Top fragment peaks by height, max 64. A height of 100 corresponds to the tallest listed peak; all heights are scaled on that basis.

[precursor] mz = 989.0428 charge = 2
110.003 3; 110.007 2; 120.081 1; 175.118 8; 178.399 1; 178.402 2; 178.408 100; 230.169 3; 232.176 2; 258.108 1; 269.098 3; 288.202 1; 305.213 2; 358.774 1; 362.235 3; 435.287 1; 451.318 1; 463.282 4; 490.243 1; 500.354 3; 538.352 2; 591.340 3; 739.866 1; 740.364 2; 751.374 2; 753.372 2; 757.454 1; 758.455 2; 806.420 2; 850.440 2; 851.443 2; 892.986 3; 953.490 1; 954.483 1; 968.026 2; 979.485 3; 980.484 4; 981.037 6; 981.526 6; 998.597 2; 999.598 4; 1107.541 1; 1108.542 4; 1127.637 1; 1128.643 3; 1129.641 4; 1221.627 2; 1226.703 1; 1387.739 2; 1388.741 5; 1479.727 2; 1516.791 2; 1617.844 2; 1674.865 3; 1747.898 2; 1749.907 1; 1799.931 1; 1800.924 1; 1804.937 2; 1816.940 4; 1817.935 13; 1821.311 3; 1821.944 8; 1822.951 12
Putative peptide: (+304.21)-GTQC(+57.02)VEQIQELVLR (very likely, 90%)
Molecular formula: C78[13C]7H146N22[15N]2O27S
Precursor mass error: +1.3 ppm
Matched intensity: 17%
Bonds covered: 11 of 13
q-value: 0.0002
From protein: BRCA2 and CDKN1A-interacting protein (BCCIP, Q9P287)
Position in protein: 138-151
Measured neutral mass: 1976.071 Da
Order not fixed by the main ion series: Q9-E10, L11-V12
Fragment annotation:
175.118,y1
288.202,y2
305.213,cleaved tag
362.235,b1
435.287,a2
463.282,b2
500.354,y4
591.340,b3
751.374,b4
757.454,y6
850.440,b5
851.443,b5 M+1
979.485,b6
980.484,b6 M+1
998.597,y8
1107.541,b7
1127.637,y9
1226.703,y10

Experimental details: This sample is of Homo sapiens origin. Proteolysis: trypsin. Mass spectrometer Orbitrap Fusion Lumos, fragmentation HCD.